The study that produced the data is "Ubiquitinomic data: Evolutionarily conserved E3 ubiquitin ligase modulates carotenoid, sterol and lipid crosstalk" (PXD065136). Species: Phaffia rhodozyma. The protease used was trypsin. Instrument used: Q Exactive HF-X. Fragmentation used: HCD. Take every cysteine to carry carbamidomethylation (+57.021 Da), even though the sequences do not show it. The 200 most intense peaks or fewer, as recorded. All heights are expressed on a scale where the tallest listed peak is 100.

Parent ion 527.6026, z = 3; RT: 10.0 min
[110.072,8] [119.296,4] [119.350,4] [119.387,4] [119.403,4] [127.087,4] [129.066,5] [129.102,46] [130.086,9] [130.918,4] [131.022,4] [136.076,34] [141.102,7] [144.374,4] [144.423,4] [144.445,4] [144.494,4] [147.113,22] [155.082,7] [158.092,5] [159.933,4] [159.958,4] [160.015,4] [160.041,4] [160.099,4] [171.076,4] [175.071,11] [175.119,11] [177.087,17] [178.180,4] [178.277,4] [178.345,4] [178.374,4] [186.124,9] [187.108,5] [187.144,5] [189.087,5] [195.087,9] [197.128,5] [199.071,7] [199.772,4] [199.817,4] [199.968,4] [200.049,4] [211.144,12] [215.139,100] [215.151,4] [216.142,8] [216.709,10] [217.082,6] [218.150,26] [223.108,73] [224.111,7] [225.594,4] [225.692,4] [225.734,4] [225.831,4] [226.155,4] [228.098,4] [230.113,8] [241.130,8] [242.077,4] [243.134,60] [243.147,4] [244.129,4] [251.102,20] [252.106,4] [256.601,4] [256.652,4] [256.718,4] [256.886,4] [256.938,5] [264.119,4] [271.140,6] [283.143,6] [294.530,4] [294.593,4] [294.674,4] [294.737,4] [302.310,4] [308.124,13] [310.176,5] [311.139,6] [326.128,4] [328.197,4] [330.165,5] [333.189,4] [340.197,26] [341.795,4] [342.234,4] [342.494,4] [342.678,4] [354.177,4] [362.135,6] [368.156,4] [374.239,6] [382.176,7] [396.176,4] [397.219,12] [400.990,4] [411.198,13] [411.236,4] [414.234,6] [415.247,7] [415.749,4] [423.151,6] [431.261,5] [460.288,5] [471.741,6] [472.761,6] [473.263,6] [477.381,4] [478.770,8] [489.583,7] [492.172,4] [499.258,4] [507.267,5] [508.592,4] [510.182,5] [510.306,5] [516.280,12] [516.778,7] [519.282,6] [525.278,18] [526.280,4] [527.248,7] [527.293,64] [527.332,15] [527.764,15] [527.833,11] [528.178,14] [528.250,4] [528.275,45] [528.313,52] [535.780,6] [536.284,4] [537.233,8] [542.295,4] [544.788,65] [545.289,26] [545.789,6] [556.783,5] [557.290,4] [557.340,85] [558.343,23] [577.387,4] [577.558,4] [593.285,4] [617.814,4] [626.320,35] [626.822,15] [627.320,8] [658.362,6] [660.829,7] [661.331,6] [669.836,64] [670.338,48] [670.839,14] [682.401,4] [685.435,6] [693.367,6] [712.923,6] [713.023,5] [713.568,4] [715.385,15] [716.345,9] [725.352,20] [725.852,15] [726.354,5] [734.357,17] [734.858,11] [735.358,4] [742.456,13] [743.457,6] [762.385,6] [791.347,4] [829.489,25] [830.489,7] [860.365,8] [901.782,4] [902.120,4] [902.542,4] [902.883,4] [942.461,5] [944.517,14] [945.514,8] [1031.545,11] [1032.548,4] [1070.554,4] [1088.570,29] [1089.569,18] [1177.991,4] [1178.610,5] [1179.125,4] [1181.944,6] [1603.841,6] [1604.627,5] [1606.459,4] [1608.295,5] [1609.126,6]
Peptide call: IESYGSDSGKPK[GG]AK
ID confidence: 0.99
Runners-up: n/a
Formula: C67H109N19O25; Mass error: +1.1 ppm
Fragment matches:
- 147.113: y1
- 218.150: y2
- 460.288: y3
- 557.340: y4
- 685.435: y5
- 742.456: y6
- 829.489: y7
- 415.247: y7++
- 944.517: y8
- 472.761: y8++
- 1031.545: y9
- 516.280: y9++
- 1088.570: y10
- 544.788: y10++
- 626.320: y11++
- 669.836: y12++
- 734.357: y13++
- 243.134: b2
- 330.165: b3
- 129.102: y1-H2O
- 130.086: y1-NH3
- 507.267: y9-H2O++
- 1070.554: y10-H2O
- 535.780: y10-H2O++
- 660.829: y12-H2O++
- 725.352: y13-H2O++
- 215.139: a2
- 186.124: internal-GK
- 189.087: internal-ES-CO
- 199.071: internal-ES-H2O
- 217.082: internal-ES
- 223.108: internal-SY-CO
- 226.155: internal-KP
- 251.102: internal-SY
- 308.124: internal-SYG
- 340.197: internal-PK[GG]
- 411.236: internal-PK[GG]A
- 423.151: internal-YGSD
- 136.076: immonium Y
- 216.142: a2 M+1
- 224.111: internal-SY-CO M+1
- 252.106: internal-SY M+1
- 415.749: y7++ M+1
- 473.263: y8++ M+1
- 516.778: y9++ M+1
- 536.284: y10-H2O++ M+1
- 545.289: y10++ M+1
- 545.789: y10++ M+2
- 558.343: y4 M+1
- 626.822: y11++ M+1
- 627.320: y11++ M+2
- 661.331: y12-H2O++ M+1
- 670.338: y12++ M+1
- 670.839: y12++ M+2
- 725.852: y13-H2O++ M+1
- 726.354: y13-H2O++ M+2
- 734.858: y13++ M+1
- 735.358: y13++ M+2
- 743.457: y6 M+1
- 830.489: y7 M+1
- 945.514: y8 M+1
- 1032.548: y9 M+1
- 1089.569: y10 M+1